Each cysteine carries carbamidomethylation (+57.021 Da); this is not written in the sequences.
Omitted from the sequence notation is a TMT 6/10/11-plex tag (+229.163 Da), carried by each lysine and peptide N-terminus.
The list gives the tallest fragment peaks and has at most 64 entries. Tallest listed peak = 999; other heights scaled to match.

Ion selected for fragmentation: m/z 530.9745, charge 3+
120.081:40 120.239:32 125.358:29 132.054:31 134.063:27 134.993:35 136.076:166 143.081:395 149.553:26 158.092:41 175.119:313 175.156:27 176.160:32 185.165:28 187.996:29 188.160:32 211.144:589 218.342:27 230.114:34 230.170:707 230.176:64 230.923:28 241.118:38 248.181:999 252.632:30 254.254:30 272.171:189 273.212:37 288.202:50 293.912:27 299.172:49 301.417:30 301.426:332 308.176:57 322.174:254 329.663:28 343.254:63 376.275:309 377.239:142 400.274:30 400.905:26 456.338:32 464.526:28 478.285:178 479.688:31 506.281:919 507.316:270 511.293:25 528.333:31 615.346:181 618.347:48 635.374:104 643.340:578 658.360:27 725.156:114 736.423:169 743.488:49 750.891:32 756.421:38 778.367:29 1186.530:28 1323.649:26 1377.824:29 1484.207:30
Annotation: 376.275: y(1) +K, 507.316: y(2) +M, 635.374: y(3) +Q, 736.423: y(4) +T, 377.239: b(1) +F, 506.281: b(2) +E, 643.340: b(3) +H, 322.174: b(3)++, 756.421: b(4) +L, 618.347: y(3)-NH3, 478.285: a(2), 615.346: a(3), 120.081: immonium F, 230.170: tag ion
Shortlist:
- FEHLVTQMK | confident
Modifications: only the fixed ones; Chemical formula: C67[13C]8H121N15[15N]2O18S; Calculated monoisotopic mass: 1589.9005 Da; Precursor error: +0.7 ppm; Cleavages seen: 8 of 8; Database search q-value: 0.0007; Source protein: GTP-binding protein 2 (Gtpbp2, Q3UJK4); Residues: 82-90; Order not shown by the fragments: none

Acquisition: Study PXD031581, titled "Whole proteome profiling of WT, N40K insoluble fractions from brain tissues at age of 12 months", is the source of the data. The biological material was derived from Mus musculus. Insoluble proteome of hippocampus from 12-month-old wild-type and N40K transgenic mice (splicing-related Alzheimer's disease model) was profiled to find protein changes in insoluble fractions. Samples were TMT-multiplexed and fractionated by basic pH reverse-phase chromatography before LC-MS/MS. Sample conditions: run type: fraction series; material: hippocampus; time: 12 months of age; extract: RIPA-insoluble fraction (8 M urea, 2% SDS); tmt mix: wild type and N40K transgenic; fraction: 28. The protease here was trypsin. Fragmentation: HCD; instrument: Q Exactive HF.